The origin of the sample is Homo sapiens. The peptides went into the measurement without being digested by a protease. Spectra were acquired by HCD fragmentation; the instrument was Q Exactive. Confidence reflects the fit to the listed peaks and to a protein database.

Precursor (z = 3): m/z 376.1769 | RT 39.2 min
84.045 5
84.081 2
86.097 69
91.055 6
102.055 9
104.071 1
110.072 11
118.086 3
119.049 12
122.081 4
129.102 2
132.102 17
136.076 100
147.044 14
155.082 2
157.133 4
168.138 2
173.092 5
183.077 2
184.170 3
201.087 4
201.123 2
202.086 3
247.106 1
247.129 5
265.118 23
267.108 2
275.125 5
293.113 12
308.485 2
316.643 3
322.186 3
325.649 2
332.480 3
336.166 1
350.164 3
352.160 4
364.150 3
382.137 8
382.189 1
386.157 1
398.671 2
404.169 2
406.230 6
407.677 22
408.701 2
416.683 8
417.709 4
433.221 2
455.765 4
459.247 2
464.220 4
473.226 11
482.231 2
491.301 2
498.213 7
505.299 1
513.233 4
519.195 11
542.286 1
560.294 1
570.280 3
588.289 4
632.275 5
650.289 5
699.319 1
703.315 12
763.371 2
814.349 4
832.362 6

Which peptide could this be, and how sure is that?
YEAIHHEDL
Probability correct: 0.99

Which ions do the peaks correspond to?
132.10	y1 +L
247.13	y2 +D
513.23	y4 +HE
650.29	y5 +H
325.65	y5(2+)
763.37	y6 +I
382.19	y6(2+)
417.71	y7(2+) +A
482.23	y8(2+) +E
293.11	b2 +YE
364.15	b3 +A
498.21	b8(2+)
632.28	y5-H2O
316.64	y5-H2O(2+)
408.70	y7-H2O(2+)
473.23	y8-H2O(2+)
265.12	a2
173.09	int(EA-CO)
183.08	int(EA-H2O)
201.09	int(EA)
267.11	int(HE)
275.13	int(HH)
322.19	int(AIH)
382.14	int(HED)
386.16	int(HHE-H2O)
404.17	int(HHE)
459.25	int(AIHH)
519.20	int(HHED)
84.05	immonium E-H2O
86.10	immonium L/I
102.06	immonium E
110.07	immonium H
136.08	immonium Y

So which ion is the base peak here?
m/z 136.076 is identified as immonium Y, representing the immonium ion of tyrosine.

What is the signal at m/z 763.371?
m/z 763.371, ion y6, the last 6 residues (IHHEDL), charge 1+.